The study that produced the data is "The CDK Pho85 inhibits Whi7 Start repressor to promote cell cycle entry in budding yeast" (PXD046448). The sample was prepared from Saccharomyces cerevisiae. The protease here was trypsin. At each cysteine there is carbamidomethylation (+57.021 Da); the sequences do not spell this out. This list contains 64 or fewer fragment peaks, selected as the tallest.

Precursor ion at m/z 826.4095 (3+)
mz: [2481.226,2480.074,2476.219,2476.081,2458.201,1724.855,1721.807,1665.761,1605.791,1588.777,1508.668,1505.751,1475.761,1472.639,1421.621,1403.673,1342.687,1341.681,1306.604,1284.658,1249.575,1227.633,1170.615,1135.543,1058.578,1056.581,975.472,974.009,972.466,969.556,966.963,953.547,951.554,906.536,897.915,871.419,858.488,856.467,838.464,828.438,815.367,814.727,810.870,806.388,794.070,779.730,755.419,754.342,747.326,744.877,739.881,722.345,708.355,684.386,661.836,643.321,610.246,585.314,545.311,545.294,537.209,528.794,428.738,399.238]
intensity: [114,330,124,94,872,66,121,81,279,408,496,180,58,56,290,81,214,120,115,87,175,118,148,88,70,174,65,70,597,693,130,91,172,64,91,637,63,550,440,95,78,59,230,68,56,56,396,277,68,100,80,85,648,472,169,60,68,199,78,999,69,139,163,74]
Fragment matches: y5 = 545.294 | y6 = 708.355 | y7 = 871.419 | y8 = 972.466 | y9 = 1135.543 | b3 = 399.238 | b4 = 585.314 | b5 = 684.386 | b6 = 755.419 | b13 = 1342.687 | b14 = 1505.751 | b17++ = 966.963 | b14-NH3++ = 744.877
Sequences that fit:
1. RLEWVASISGGVSYTYYPDSVK (very likely)
Theoretical neutral mass: 2476.2274 Da
Matched intensity: 35%
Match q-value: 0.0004
Neutral mass: 2476.207 Da